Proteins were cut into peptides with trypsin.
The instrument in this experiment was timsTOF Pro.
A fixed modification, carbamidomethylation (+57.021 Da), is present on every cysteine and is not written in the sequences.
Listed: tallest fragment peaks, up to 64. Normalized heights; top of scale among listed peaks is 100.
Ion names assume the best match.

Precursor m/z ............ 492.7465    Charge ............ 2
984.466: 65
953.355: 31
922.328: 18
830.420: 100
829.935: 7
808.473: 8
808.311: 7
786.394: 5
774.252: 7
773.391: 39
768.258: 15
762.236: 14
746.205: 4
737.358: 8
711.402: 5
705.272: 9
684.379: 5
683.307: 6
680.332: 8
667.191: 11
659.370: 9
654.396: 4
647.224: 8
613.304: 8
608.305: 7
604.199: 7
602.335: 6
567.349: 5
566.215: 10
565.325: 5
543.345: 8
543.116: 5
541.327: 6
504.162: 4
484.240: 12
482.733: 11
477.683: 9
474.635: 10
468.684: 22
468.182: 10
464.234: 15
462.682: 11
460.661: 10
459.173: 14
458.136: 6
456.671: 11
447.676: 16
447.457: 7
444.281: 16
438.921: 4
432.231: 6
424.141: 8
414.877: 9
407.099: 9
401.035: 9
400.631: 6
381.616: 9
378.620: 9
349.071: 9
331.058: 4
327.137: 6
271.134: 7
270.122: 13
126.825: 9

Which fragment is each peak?
b5-18 at 424.141, y4 at 444.281, y9^2 at 464.234, precursor-17^2 at 484.240, y5 at 543.345, b8 at 737.358, y7 at 773.391, y8 at 830.420

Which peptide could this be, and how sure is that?
GPGDDVPVTK - 0.99

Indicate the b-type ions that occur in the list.
b8.

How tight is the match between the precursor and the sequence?
From the calculated m/z, 492.7535, an error of -14.1 ppm follows.